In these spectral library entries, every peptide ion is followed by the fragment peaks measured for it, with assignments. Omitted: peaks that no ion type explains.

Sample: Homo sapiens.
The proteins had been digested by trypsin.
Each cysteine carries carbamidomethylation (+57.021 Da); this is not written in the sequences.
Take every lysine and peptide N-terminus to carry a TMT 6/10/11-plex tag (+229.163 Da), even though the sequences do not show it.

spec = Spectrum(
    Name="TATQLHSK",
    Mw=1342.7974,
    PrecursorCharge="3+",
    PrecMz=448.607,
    ions={101.071: (12, "immonium Q"), 110.072: (100, "immonium H"), 225.098: (4, "HS internal"), 230.170: (26, "whole tag"), 291.682: (6, "y3-H2O++"), 300.687: (6, "y3++"), 303.223: (2, "a1+"), 331.218: (10, "b1+"), 374.260: (3, "a2+"), 376.276: (22, "y1+"), 402.255: (21, "b2+"), 445.301: (4, "y2-H2O+"), 463.308: (79, "y2+"), 475.307: (4, "a3+"), 485.292: (17, "b3-H2O+"), 503.302: (33, "b3+"), 582.356: (6, "y3-H2O+"), 600.366: (23, "y3+"), 603.366: (15, "a4+"), 613.351: (11, "b4-H2O+"), 631.361: (53, "b4+"), 713.450: (4, "y4+"), 716.449: (7, "a5+"), 744.446: (15, "b5+")}
)
Match confidence: 99%

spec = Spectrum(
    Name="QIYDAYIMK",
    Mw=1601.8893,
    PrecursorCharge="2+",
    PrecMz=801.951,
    ions={136.075: (7, "immonium Y"), 230.170: (100, "whole tag"), 330.235: (30, "a1+"), 350.134: (10, "YDA internal"), 358.229: (77, "b1+"), 376.273: (33, "y1+"), 443.318: (6, "a2+"), 471.314: (37, "b2+"), 507.315: (32, "y2+"), 620.398: (22, "y3+"), 634.382: (8, "b3+"), 749.404: (68, "b4+"), 783.454: (9, "y4+"), 820.438: (30, "b5+"), 854.502: (24, "y5+"), 983.503: (25, "b6+"), 1096.588: (7, "b7+"), 1132.589: (9, "y7+")}
)
Match confidence: 99%